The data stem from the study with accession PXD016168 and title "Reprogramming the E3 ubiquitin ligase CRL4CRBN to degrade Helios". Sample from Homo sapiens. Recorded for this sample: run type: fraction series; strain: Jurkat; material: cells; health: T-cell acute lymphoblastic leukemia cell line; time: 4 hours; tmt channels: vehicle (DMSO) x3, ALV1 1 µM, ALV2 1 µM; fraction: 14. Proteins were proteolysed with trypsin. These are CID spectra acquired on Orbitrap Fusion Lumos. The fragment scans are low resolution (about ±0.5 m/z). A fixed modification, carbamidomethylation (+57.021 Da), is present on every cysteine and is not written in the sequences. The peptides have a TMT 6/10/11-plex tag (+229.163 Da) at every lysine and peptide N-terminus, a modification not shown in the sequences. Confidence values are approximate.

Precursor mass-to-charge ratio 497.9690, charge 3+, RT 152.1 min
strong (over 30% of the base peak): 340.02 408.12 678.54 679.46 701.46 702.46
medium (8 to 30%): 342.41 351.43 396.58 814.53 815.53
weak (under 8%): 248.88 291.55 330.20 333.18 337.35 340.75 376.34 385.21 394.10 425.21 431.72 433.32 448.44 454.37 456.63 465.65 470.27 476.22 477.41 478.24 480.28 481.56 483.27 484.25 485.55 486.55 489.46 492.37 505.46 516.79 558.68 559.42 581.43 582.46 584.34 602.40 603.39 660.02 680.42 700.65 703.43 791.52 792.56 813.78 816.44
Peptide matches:
#1 MPGSVIPPPLVR [confident]
Chemical formula: C66[13C]4H119N16[15N]O16S | Theoretical neutral mass: 1490.8846 Da | Intensity explained: 63% | Bond coverage: 5 of 11 | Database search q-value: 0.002 | Protein: Transcriptional repressor p66-alpha (GATAD2A, Q86YP4) | Protein positions: 214-225 | Organism: Homo sapiens | Observed mass: 1490.885 Da
Fragment ions: y6^2 at 340.02 | b5-18^2 at 342.41 | b5^2 at 351.43 | y7^2 at 396.58 | b6^2 at 408.12 | y9^2 at 489.46 | y5 at 581.43 | b4 at 602.40 | b4+i at 603.39 | y6 at 678.54 | b5 at 701.46 | b6 at 814.53